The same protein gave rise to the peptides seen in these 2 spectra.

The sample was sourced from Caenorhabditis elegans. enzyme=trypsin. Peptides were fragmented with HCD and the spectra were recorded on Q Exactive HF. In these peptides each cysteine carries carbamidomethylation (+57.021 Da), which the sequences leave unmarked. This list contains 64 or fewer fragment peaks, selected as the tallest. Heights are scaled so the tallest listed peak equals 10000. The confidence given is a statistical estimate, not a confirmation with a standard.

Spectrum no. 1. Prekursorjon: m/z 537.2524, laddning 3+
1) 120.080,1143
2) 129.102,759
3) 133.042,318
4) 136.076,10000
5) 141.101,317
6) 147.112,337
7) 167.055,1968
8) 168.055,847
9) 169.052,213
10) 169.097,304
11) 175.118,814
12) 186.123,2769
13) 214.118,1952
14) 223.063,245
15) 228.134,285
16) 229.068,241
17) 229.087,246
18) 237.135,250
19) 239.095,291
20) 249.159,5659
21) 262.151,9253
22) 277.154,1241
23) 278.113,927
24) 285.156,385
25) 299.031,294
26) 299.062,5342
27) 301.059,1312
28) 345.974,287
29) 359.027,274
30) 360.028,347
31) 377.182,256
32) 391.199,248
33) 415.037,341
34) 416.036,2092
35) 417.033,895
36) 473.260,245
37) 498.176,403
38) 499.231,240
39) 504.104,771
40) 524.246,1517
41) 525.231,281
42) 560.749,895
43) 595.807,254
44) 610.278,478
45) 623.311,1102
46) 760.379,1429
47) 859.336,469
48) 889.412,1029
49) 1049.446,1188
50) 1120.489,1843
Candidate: LYNVACEHVFDSR (secure, 99%)
Peak annotations: 136.076 -> imm(Y); 262.151 -> y2+; 249.159 -> a2+; 186.123 -> int NV-CO; 214.118 -> int NV; 1120.489 -> y9+; 524.246 -> y4+; 760.379 -> y6+; 277.154 -> b2+; 1049.446 -> y8+; 120.080 -> imm(F); 623.311 -> y5+; 889.412 -> y7+; 278.113 -> int YN; 560.749 -> y9++; 175.118 -> y1+; 610.278 -> y10++; 498.176 -> int ACEH; 285.156 -> int NVA; 133.042 -> imm(C(cam)); 525.231 -> y8++; 377.182 -> y3+; 237.135 -> int HV; 391.199 -> b3+; 499.231 -> int HVFD

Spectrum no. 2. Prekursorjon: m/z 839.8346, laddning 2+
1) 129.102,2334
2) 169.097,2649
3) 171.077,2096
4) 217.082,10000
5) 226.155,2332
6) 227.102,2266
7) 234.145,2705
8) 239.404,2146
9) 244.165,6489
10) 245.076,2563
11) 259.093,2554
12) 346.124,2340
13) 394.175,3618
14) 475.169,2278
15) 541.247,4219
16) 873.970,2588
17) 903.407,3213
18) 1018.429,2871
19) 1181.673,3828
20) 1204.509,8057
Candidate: TDEEWDSFQFCSK (secure, 99%)
Peak annotations: 217.082 -> b2+; 1204.509 -> y9+; 541.247 -> y4+; 394.175 -> y3+; 903.407 -> y7+; 1018.429 -> y8+; 234.145 -> y2+; 245.076 -> int DE; 259.093 -> int EE; 346.124 -> b3+; 129.102 -> y1-H2O+; 475.169 -> b4+

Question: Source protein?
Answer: Proteasome activator complex subunit 4 (C14C10.5, Q17971).